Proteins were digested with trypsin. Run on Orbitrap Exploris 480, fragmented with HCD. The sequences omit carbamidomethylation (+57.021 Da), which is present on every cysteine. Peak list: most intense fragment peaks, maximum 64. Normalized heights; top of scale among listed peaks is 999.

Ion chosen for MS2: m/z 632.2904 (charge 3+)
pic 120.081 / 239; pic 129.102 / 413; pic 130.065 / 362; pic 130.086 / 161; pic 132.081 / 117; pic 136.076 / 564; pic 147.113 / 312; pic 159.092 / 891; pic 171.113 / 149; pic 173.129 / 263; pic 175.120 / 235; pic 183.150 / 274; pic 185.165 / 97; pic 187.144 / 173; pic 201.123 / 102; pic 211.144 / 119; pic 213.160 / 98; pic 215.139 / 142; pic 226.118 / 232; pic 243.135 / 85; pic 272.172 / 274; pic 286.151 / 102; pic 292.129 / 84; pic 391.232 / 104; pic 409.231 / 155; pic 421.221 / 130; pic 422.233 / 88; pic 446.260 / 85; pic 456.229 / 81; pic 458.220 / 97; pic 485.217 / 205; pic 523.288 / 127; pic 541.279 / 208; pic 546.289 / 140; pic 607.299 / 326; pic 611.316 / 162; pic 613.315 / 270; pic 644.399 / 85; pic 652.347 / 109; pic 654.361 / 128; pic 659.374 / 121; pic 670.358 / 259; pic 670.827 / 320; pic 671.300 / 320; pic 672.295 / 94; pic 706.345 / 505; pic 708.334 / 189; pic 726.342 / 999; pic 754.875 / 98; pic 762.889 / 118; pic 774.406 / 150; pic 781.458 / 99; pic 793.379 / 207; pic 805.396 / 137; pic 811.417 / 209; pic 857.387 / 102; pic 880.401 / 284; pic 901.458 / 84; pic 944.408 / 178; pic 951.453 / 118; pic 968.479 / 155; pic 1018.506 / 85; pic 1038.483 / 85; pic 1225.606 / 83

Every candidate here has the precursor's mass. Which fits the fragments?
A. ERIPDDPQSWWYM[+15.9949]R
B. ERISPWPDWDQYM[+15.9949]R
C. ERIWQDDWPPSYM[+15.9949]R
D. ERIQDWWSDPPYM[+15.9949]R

Best fit: A
Matches among the b and y ions: 9 for A, 3 for B, 3 for C and 3 for D.

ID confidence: confident, 99%
Assigned peaks: imm. Y at 136.076; imm. W at 159.092; y1 at 175.120; b2 at 286.151; y3-CH4SO at 421.221; y3 at 485.217; y4-CH4SO at 607.299; b5 at 611.316; y4 at 671.300; b6-H2O at 708.334; b6 at 726.342; y5-CH4SO at 793.379; y6 at 944.408; b8 at 951.453; b9 at 1038.483